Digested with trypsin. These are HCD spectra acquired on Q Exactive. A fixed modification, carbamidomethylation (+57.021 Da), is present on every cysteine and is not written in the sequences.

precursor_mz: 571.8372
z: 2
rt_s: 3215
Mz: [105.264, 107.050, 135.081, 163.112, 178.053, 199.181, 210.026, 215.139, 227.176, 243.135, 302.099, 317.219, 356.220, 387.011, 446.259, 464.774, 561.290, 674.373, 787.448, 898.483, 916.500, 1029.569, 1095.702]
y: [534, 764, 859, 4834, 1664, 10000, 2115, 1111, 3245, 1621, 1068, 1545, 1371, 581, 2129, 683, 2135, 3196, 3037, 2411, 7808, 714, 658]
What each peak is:
  317.219 y3
  446.259 y4
  561.290 y5
  674.373 y6
  787.448 y7
  916.500 y8
  1029.569 y9
  227.176 b2
  356.220 b3
  898.483 y8-H2O
  199.181 a2
  215.139 internal IE-CO
  243.135 internal IE
  302.099 internal DEG
Proposed peptides:
1. LIELLDEGLK	confident
Mods: none
Error: +0.4 ppm
Share of listed intensity explained: 77%
Cleavages seen: 7 of 9
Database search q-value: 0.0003
Neutral mass: 1141.660 Da